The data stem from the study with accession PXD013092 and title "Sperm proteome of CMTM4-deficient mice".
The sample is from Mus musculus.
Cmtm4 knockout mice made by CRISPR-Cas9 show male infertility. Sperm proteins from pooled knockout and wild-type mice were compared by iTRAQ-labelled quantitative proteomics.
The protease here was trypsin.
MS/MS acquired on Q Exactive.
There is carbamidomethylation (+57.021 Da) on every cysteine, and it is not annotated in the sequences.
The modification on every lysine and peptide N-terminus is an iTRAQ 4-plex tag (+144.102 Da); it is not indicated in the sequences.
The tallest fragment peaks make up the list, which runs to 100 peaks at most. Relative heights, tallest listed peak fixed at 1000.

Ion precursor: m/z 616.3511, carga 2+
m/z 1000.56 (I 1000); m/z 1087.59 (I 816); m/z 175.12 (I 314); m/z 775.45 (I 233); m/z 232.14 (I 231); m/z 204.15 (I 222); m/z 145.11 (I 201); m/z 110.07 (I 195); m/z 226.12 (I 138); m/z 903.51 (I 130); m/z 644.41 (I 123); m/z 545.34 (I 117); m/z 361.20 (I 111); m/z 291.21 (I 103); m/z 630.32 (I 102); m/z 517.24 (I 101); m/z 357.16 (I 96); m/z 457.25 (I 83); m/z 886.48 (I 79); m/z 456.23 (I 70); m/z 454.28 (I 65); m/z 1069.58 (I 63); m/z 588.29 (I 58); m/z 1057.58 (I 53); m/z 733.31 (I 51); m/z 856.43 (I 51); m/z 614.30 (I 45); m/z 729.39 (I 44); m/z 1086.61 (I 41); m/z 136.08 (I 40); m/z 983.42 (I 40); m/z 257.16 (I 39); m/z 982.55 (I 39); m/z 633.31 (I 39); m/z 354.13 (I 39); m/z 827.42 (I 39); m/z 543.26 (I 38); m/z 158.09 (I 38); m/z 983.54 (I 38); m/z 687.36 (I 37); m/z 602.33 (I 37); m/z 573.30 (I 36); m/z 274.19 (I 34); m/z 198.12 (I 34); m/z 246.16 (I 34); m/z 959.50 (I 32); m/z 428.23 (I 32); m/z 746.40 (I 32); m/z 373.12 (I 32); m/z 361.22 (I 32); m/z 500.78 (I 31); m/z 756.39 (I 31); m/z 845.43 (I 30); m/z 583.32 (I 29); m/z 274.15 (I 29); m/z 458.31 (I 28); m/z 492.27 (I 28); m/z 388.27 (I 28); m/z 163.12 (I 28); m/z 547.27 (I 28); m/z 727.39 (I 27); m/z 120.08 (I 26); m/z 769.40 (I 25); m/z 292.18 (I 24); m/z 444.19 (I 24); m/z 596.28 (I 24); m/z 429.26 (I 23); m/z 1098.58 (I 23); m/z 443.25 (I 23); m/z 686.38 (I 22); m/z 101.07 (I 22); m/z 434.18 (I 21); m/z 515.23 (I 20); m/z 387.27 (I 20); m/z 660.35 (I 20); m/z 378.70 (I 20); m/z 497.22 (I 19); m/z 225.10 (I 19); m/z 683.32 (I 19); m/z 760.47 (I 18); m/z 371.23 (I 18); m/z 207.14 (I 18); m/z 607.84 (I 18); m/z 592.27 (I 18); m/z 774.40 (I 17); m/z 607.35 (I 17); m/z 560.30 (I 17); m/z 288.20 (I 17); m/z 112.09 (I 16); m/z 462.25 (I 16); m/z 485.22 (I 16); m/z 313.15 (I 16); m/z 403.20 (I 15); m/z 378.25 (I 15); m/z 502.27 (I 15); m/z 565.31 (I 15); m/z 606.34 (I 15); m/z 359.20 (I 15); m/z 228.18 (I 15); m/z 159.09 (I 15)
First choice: SPQMVSAIVR (prob. 0.99)
Modified residues: only the fixed ones | Elemental formula: C50[13C]3H94N15[15N]O15S | Theoretical neutral mass: 1230.6876 Da | Observed mass: 1230.688 Da | Residues the ladder does not order: none
Annotated peaks:
1000.56  y9
175.12  y1
775.45  y7
232.14  b1
204.15  a1
145.11  cleaved tag
226.12  internal-PQ
903.51  y8
644.41  y6
545.34  y5
357.16  internal-PQM
457.25  b3
886.48  y8-NH3
456.23  internal-PQMV
588.29  b4
1057.58  b9
614.30  internal-PQMVSA
257.16  y2-NH3
982.55  y9-H2O
827.42  b7-H2O
543.26  internal-PQMVS
158.09  y1-NH3
983.54  y9-NH3
687.36  b5
274.19  y2
198.12  internal-PQ-CO
746.40  a6
500.78  y9^2
756.39  b6-H2O
845.43  b7
458.31  y4
492.27  y9-NH3^2
429.26  a3
443.25  y8-H2O^2
101.07  Q immonium
387.27  y3
371.23  internal-VSAI
607.84  precursor-NH3^2
774.40  b6
607.35  precursor-H2O^2
560.30  a4
112.09  R-NH3 immonium